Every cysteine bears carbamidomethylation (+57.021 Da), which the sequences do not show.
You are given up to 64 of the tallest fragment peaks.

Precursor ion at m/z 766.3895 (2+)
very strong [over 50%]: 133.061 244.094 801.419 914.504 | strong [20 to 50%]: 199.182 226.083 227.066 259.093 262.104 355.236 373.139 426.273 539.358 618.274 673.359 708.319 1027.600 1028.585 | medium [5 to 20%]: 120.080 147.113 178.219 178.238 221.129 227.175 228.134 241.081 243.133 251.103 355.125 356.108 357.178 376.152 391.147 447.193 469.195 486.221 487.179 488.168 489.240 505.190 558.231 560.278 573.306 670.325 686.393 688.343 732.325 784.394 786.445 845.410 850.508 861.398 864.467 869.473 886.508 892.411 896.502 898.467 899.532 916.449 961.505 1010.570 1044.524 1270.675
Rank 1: LLQALM(ox)DILNEEN (99%)
Calculated mass: 1530.7600 Da; Precursor mass error: +2.9 ppm; Explained intensity: 63%; Bond coverage: 11 of 12; Source protein: Neuroendocrine convertase 1 (Pcsk1, P63239); Taxon: Mus musculus
Ion assignments: y1 133.061; a2 199.182; b2 227.175; int LN 228.134; int EE-H2O 241.081; y2-H2O 244.094; int EE 259.093; y2 262.104; b3 355.236; int LNE 357.178; y3-H2O 373.139; int LM(ox)D 376.152; y3 391.147; b4 426.273; int ALM(ox)D 447.193; int LNEE 486.221; y4-H2O 487.179; y4-NH3 488.168; int LM(ox)DI 489.240; y4 505.190; b5 539.358; y5 618.274; b6 686.393; b7-NH3 784.394; b7 801.419; b8-CH4SO 850.508; a8 886.508; b8 914.504; b9-NH3 1010.570; b11 1270.675

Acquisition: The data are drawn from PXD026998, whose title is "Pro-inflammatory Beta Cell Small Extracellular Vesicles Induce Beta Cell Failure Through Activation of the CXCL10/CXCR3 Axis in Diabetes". The specimen is from Mus musculus. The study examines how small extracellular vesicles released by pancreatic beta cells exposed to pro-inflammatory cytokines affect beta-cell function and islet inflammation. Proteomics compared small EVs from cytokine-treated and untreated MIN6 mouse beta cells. Experimental condition: strain: MIN6; material: small extracellular vesicles from beta cells. Cleaved with trypsin. Instrument and fragmentation method: Orbitrap Fusion Lumos, HCD.